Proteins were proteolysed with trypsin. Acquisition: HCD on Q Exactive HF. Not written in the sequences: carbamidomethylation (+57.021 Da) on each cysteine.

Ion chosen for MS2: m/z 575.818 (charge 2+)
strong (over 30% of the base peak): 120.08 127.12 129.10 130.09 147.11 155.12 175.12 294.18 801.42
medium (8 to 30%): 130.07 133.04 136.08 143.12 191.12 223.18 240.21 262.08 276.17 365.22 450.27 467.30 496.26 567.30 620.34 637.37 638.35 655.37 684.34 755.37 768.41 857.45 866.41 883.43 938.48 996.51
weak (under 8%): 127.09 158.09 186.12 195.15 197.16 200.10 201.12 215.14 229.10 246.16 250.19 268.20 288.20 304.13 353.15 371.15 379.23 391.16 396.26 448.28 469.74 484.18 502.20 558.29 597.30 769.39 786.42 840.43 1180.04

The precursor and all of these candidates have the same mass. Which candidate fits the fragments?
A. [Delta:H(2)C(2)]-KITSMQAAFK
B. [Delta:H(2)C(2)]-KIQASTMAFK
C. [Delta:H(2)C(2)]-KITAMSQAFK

B, namely [Delta:H(2)C(2)]-KIQASTMAFK.

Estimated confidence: 0.90
Annotated peaks:
147.11	y1 +K
294.18	y2 +F
365.22	y3 +A
496.26	y4 +M
597.30	y5 +T
684.34	y6 +S
755.37	y7 +A
883.43	y8 +Q
996.51	y9 +I
155.12	b1 +[Delta:H(2)C(2)]-K
268.20	b2 +I
396.26	b3 +Q
467.30	b4 +A
655.37	b6 +ST
786.42	b7 +M
857.45	b8 +A
129.10	y1-H2O
130.09	y1-NH3
276.17	y2-H2O
866.41	y8-NH3
250.19	b2-H2O
379.23	b3-NH3
450.27	b4-NH3
637.37	b6-H2O
638.35	b6-NH3
768.41	b7-H2O
769.39	b7-NH3
840.43	b8-NH3
127.12	a1
240.21	a2
567.30	prec-NH3 2+
200.10	int. QA
304.13	int. TMA
391.16	int. ASTM
120.08	Imm-F